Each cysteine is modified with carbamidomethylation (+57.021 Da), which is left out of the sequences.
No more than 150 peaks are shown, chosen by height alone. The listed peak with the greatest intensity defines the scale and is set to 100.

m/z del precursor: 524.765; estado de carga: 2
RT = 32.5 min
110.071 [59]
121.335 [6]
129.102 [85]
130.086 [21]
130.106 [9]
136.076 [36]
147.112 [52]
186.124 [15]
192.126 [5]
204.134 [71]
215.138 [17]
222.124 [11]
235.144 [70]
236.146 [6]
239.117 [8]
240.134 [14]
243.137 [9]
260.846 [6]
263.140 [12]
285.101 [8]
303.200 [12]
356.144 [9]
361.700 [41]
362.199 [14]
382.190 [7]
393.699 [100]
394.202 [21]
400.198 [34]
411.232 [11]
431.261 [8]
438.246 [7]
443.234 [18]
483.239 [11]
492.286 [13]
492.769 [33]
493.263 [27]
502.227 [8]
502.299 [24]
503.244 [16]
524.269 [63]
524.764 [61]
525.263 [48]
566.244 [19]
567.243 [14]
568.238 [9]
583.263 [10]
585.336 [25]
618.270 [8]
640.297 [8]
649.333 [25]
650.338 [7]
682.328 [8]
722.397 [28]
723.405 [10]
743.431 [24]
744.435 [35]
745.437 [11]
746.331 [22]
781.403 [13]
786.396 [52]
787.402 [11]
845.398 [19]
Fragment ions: 110.07 [H immonium]; 129.10 [y1-H2O]; 130.09 [y1-NH3]; 130.11 [y1-H2O isotope]; 136.08 [Y immonium]; 147.11 [y1]; 186.12 [y2-H2O]; 204.13 [y2]; 235.14 [a2]; 236.15 [a2 isotope]; 243.14 [y6-NH3^2+]; 263.14 [b2]; 285.10 [internal HM(ox)]; 303.20 [y3]; 361.70 [y8-CH4SO^2+]; 362.20 [y8-CH4SO^2+ isotope]; 382.19 [b3-H2O]; 393.70 [y8^2+]; 394.20 [y8^2+ isotope]; 400.20 [b3]; 411.23 [y9-CH4SO^2+]; 431.26 [y5]; 443.23 [y9^2+]; 492.77 [prec-CH4SO^2+]; 502.30 [y6]; 524.76 [prec^2+]; 525.26 [prec^2+ isotope]; 585.34 [y7-CH4SO]; 618.27 [b5]; 649.33 [y7]; 650.34 [y7 isotope]; 682.33 [b7-CH4SO]; 722.40 [y8-CH4SO]; 723.41 [y8-CH4SO isotope]; 746.33 [b7]; 781.40 [b8-CH4SO]; 786.40 [y8]; 787.40 [y8 isotope]; 845.40 [b8]
Rank 1: YVHM(ox)AGAVGK
ID confidence: near certain, 99%
Share of listed intensity explained: 76%
Cleavages seen: 8 of 9
Precursor neutral mass: 1047.515 Da

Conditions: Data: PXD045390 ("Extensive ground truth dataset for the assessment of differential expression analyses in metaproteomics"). Proteins were subjected to digestion with trypsin. The instrument was Orbitrap Exploris 480, and the fragmentation method was HCD.